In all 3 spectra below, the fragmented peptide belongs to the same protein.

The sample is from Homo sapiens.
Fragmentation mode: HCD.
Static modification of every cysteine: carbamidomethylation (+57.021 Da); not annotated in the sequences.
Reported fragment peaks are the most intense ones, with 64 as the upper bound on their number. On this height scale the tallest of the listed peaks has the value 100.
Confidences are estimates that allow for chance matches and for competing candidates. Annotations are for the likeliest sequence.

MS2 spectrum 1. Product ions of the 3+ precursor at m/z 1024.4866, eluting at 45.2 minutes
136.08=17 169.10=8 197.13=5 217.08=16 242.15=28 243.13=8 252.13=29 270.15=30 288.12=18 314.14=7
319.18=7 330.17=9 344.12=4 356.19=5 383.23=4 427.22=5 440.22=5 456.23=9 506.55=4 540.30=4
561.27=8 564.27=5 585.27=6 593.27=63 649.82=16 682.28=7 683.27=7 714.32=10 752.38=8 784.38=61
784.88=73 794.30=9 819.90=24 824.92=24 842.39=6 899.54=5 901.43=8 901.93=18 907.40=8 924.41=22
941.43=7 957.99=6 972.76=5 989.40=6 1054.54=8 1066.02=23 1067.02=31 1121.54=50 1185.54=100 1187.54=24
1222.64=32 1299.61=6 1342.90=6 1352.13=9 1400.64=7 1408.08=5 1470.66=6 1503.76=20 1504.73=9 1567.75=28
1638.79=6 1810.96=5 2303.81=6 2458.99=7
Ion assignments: 136.08 [imm(Y)] | 169.10 [internal-AP] | 197.13 [internal-PV] | 217.08 [internal-SE] | 242.15 [b(3)] | 243.13 [internal-LE] | 252.13 [internal-PAT-H2O] | 270.15 [internal-PAT] | 319.18 [y(3)] | 330.17 [internal-ISE] | 344.12 [internal-NND] | 383.23 [internal-PATL] | 456.23 [y(4)] | 561.27 [y(10)-CH4SO^2] | 585.27 [y(5)] | 593.27 [y(10)^2] | 649.82 [y(11)^2] | 714.32 [y(6)] | 752.38 [y(14)-CH4SO^2] | 784.38 [y(14)^2] | 784.88 [y(14)^2 M+1] | 819.90 [y(15)^2] | 842.39 [y(7)] | 901.43 [y(16)^2] | 901.93 [y(16)^2 M+1] | 924.41 [b(9)-NH3] | 941.43 [b(9)] | 957.99 [y(17)^2] | 989.40 [y(8)] | 1066.02 [y(19)^2] | 1121.54 [y(10)-CH4SO] | 1185.54 [y(10)] | 1503.76 [y(14)-CH4SO] | 1567.75 [y(14)] | 1638.79 [y(15)]
Candidate: GALENNDNISEIYAPATLPVM[Oxidation]QEEHGSR (firm, 99%)

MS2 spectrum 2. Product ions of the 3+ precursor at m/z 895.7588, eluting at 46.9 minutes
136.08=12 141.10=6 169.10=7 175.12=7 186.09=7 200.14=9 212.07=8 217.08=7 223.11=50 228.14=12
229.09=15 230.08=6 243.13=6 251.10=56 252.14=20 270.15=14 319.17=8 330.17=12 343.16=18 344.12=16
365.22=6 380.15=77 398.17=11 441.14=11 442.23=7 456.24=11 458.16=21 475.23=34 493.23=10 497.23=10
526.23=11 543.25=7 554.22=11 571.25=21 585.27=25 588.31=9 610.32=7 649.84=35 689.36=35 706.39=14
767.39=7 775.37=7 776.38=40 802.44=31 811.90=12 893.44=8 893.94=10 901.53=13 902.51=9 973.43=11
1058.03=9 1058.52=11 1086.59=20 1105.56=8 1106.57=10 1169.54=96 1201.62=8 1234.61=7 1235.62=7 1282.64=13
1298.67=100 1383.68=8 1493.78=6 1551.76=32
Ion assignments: 136.08 [imm(Y)] | 175.12 [y(1)] | 212.07 [b(2)-NH3] | 229.09 [b(2)] | 252.14 [internal-PAT-H2O] | 270.15 [internal-PAT] | 319.17 [y(3)] | 330.17 [internal-ISE] | 343.16 [internal-DNI] | 344.12 [b(3)] | 441.14 [b(4)-NH3] | 456.24 [y(4)] | 458.16 [b(4)] | 493.23 [internal-SEIY] | 543.25 [a(5)] | 554.22 [b(5)-NH3] | 571.25 [b(5)] | 585.27 [y(5)] | 767.39 [y(14)-H2O^2] | 776.38 [y(14)^2] | 811.90 [y(15)^2] | 893.44 [y(16)^2] | 893.94 [y(16)^2 M+1] | 973.43 [y(8)] | 1105.56 [y(20)-H2O^2] | 1169.54 [y(10)] | 1282.64 [y(11)] | 1383.68 [y(12)] | 1551.76 [y(14)]
Candidate: NNDNISEIYAPATLPVMQEEHGSR (firm, 99%)

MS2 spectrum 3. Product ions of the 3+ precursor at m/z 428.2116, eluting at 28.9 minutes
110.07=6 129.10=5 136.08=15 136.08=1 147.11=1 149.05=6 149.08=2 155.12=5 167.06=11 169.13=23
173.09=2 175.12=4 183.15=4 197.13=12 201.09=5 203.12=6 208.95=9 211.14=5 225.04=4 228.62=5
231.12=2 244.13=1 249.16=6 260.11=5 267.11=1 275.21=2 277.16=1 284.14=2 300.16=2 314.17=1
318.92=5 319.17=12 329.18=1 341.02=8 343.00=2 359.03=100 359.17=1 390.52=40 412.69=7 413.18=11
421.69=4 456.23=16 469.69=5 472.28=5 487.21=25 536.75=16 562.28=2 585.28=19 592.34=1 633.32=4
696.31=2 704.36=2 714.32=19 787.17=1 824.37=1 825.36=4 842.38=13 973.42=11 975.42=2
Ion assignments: 110.07 [imm(H)] | 175.12 [y(1)] | 183.15 [a(2)] | 211.14 [b(2)] | 228.62 [y(4)^2] | 284.14 [y(5)-H2O^2] | 319.17 [y(3)] | 390.52 [y(10)^3] | 412.69 [y(7)-H2O^2] | 413.18 [y(7)-NH3^2] | 421.69 [y(7)^2] | 456.23 [y(4)] | 487.21 [y(8)^2] | 536.75 [y(9)^2] | 585.28 [y(5)] | 696.31 [y(6)-H2O] | 714.32 [y(6)] | 824.37 [y(7)-H2O] | 825.36 [y(7)-NH3] | 842.38 [y(7)] | 973.42 [y(8)]
Candidate: LPVMQEEHGSR (firm, 99%)

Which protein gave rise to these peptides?
NIPA-like protein 3 (NIPAL3, Q6P499).

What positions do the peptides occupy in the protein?
GALENNDNISEIYAPATLPVMQEEHGSR (363-390), NNDNISEIYAPATLPVMQEEHGSR (367-390), LPVMQEEHGSR (380-390).

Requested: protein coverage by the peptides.
28 out of 406 residues (7%).